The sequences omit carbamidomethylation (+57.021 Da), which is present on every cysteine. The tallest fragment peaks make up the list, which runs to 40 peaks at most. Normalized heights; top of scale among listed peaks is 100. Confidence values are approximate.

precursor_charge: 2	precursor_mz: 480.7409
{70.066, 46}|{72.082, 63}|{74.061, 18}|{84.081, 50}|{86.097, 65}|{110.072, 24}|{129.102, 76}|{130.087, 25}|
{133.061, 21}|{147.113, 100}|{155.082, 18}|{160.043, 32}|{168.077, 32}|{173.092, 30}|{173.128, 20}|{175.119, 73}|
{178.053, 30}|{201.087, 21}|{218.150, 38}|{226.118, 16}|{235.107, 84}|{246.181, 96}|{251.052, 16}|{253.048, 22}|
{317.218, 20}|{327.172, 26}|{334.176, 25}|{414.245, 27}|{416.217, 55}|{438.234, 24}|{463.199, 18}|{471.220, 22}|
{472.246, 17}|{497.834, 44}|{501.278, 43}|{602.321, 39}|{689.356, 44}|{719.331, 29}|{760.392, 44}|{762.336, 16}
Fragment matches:
m/z 175.119: y1 +R
m/z 173.092: b2 +TA
m/z 416.217: b4 +KD
m/z 155.082: b2-H2O
m/z 74.061: a1
m/z 70.066: P immonium
m/z 84.081: K-NH3 immonium
Peptide: TAKDDSAPR
ID confidence: uncertain
Other possibilities: AEAREQEK [outside chance]
The fragments do not clearly separate these candidates.
Neutral mass: 959.467 Da

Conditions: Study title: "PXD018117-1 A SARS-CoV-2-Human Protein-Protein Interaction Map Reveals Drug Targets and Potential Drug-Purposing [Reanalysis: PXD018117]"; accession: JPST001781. Digestion was done with trypsin. Acquisition instrument: Q Exactive Plus.